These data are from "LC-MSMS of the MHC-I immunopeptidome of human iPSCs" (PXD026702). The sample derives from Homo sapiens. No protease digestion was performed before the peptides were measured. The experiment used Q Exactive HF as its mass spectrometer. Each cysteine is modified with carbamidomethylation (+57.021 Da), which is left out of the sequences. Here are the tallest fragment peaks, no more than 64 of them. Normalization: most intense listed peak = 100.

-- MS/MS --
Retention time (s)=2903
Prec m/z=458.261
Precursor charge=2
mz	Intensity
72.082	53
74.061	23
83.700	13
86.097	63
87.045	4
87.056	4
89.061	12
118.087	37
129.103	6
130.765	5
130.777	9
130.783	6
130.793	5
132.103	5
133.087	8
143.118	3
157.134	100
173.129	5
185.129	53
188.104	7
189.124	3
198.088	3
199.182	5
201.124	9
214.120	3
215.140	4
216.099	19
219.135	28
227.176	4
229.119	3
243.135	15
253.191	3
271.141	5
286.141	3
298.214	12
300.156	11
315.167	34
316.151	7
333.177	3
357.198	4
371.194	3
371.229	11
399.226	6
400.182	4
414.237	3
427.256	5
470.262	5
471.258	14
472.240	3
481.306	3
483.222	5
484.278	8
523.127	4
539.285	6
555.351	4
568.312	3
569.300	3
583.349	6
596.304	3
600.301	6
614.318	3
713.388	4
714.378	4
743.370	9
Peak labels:
118.087 → y1
219.135 → y2
333.177 → y3
185.129 → b2
298.214 → b3
427.256 → b4
484.278 → b5
583.349 → b6
201.124 → y2-H2O
315.167 → y3-H2O
316.151 → y3-NH3
414.237 → y4-H2O
471.258 → y5-H2O
472.240 → y5-NH3
600.301 → y6-H2O
713.388 → y7-H2O
157.134 → a2
555.351 → a6
188.104 → internal NT-CO
198.088 → internal NT-H2O
199.182 → internal LL-CO
214.120 → internal VN
215.140 → internal LE-CO
216.099 → internal NT
227.176 → internal LL
243.135 → internal LE
271.141 → internal GVN
286.141 → internal EGV
300.156 → internal LEG
399.226 → internal LEGV
400.182 → internal EGVN
72.082 → Imm-V
74.061 → Imm-T
86.097 → Imm-L/I
87.056 → Imm-N
Best match: ALLEGVNTV
Assignment confidence: 99%
Runners-up: n/a
Cleavages seen: 7 of 8 | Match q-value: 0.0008 | Taxon: Homo sapiens | Precursor neutral mass: 914.507 Da | Residues the ladder does not order: A1-L2